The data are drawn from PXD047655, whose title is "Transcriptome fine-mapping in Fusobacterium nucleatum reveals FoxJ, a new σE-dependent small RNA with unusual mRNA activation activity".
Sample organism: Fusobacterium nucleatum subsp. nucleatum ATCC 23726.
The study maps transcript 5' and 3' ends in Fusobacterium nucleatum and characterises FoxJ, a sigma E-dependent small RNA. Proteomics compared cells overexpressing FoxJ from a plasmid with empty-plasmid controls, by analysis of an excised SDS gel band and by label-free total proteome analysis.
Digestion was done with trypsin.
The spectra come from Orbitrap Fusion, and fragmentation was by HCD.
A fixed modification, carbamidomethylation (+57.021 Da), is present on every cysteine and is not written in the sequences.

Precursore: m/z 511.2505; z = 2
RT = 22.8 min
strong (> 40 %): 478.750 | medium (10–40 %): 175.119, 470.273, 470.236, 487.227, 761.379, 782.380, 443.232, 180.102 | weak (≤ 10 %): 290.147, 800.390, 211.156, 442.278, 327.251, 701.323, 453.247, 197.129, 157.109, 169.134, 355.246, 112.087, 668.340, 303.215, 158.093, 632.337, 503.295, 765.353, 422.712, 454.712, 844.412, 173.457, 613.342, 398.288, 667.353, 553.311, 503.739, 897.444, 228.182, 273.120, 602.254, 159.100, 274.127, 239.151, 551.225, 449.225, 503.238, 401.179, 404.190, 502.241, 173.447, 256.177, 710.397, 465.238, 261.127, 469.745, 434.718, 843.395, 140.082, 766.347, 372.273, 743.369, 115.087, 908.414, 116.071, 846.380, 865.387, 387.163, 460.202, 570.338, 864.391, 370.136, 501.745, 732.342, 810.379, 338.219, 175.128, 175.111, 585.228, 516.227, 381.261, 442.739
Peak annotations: 112.087 [immonium R-NH3], 157.109 [y1-H2O], 158.093 [y1-NH3], 175.119 [y1], 197.129 [b2-CH4SO], 261.127 [b2], 303.215 [y2], 422.712 [y7-CH4SO++], 454.712 [y7++], 503.295 [y4], 632.337 [y5], 743.369 [y6-H2O], 761.379 [y6], 844.412 [y7-CH4SO], 908.414 [y7]
Rank 1: LM[Oxidation]EEAEKR - very likely, 90%
Protein: Threonine--tRNA ligase (thrS, Q8RFS6); Location: 216-223; Organism: Fusobacterium nucleatum
Looks chimeric with: RVVDM[Oxidation]NDR (2+), giving 256.177 [b2], 290.147 [y2], 355.246 [b3], 404.190 [y3], 470.273 [b4], 551.225 [y4], 846.380 [b7], 864.391 [y7]